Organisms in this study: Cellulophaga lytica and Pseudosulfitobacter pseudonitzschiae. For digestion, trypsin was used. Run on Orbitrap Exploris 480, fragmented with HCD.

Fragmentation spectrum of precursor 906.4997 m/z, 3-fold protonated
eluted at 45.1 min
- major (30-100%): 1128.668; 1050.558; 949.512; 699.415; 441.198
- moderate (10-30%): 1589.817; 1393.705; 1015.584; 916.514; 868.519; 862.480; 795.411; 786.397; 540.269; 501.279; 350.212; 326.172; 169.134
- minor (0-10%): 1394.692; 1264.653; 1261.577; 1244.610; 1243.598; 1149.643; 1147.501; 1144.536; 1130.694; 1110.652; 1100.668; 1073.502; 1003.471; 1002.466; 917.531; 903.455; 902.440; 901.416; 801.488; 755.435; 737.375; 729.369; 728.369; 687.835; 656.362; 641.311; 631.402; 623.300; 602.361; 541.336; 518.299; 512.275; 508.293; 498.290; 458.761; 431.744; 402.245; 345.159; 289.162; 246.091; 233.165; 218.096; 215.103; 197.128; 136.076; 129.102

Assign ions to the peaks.
m/z 289.162: y3 +GGR
m/z 402.245: y4 +L
m/z 602.361: y6 +SI
m/z 699.415: y7 +P
m/z 350.212: y7 2+
m/z 862.480: y8 +Y
m/z 431.744: y8 2+
m/z 949.512: y9 +S
m/z 1050.558: y10 +T
m/z 1264.653: y12 +DV
m/z 1393.705: y13 +E
m/z 1589.817: y15 +PV
m/z 795.411: y15 2+
m/z 518.299: b4
m/z 801.488: b7 +LGI
m/z 916.514: b8 +D
m/z 458.761: b8 2+
m/z 1015.584: b9 +V
m/z 508.293: b9 2+
m/z 1128.668: b10 +I
m/z 1110.652: b10-H2O
m/z 233.165: a2
m/z 1100.668: a10
m/z 169.134: internal-PV-CO
m/z 197.128: internal-PV
m/z 215.103: internal-DV
m/z 326.172: internal-PVE
m/z 441.198: internal-PVED
m/z 540.269: internal-PVEDV
m/z 641.311: internal-PVEDVT
m/z 136.076: immonium Y

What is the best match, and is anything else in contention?
FIKELGIDVIPVEDVTSYPSILGGR - very strong, 99%
Likely interfering peptide: NMVTGAAQMDGAILVVAATDGPMPQTR/3 at m/z 905.78, with b2 246.091, b3 345.159, y4 501.279, y6 729.369, y7 786.397, y8 901.416, y9 1002.466, y10 1073.502, y11 1144.536